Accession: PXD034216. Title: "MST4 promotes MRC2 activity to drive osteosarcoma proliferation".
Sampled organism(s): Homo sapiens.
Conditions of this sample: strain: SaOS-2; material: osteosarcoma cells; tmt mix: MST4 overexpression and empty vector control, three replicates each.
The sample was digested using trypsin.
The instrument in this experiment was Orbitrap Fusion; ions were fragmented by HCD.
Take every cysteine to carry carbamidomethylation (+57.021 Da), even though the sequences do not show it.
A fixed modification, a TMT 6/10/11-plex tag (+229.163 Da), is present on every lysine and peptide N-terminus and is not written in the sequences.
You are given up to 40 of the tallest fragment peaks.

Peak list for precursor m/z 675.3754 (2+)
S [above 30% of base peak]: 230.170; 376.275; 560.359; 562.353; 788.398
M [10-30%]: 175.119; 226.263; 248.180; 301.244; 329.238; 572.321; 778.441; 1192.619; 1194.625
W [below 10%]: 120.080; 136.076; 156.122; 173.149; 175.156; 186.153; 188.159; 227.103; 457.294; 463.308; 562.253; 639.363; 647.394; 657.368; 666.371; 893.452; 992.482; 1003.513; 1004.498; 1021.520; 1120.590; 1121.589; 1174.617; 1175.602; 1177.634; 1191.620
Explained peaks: y1 = 376.275 | y2 = 562.353 | y4 = 778.441 | y5 = 893.452 | y6 = 1021.520 | b1 = 329.238 | b2 = 457.294 | b3 = 572.321 | b5 = 788.398 | y6-H2O = 1003.513 | y6-NH3 = 1004.498 | a1 = 301.244 | precursor-H2O++ = 666.371 | whole tag = 230.170
Assignment: VQDTDWK (prob. 99%)
Molecular formula: C55[13C]8H98N12[15N]2O18
Calculated monoisotopic mass: 1348.7393 Da
Share of listed intensity explained: 56%
Backbone bonds with an ion: 5 of 6
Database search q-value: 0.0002
Protein match: F-box only protein 7 (FBXO7, Q9Y3I1)
Protein positions: 387-393
Taxon: Homo sapiens
Precursor neutral mass: 1348.736 Da
Order not fixed by the main ion series: T4-D5